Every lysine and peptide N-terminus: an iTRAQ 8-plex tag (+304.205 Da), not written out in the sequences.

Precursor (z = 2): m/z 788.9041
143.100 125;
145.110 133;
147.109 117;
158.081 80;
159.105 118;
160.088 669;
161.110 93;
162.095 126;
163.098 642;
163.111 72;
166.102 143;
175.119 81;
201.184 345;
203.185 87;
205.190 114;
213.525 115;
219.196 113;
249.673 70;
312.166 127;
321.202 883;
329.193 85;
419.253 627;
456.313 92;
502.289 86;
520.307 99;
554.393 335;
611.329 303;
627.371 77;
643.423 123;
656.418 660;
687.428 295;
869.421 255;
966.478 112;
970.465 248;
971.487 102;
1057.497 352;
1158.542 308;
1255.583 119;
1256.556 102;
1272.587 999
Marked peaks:
* 175.119 = y1 +R
* 329.193 = y3 +GP
* 611.329 = y6 +PGQ
* 869.421 = y10
* 970.465 = y11 +T
* 1057.497 = y12 +S
* 1158.542 = y13 +T
* 419.253 = b1 +N
* 520.307 = b2 +T
* 966.478 = b8
* 312.166 = y3-NH3
* 502.289 = b2-H2O
ID: NTSTGGGSPGQGPR
Confidence in the match: confident, 99%
Theoretical neutral mass: 1575.7908 Da
Explained intensity: 28%
Bond coverage: 7 of 13
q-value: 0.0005
From protein: Zinc finger, C3HC-type containing 1 (A0A3Q1G9P1)
Residues: 466-479
Organism: Acanthochromis polyacanthus

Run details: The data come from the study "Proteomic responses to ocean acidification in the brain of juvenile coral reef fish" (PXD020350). The material is from Acanthochromis polyacanthus. Conditions of this sample: material: whole brain; time: juvenile, 5 weeks old; extract: protein, tryptic peptides, SCX fractionated; mixed channels: control and elevated CO2 (short-term, long-term, inter-generational) for sensitive and tolerant parental phenotypes. The sample was digested using trypsin. Spectrometer: Q Exactive HF.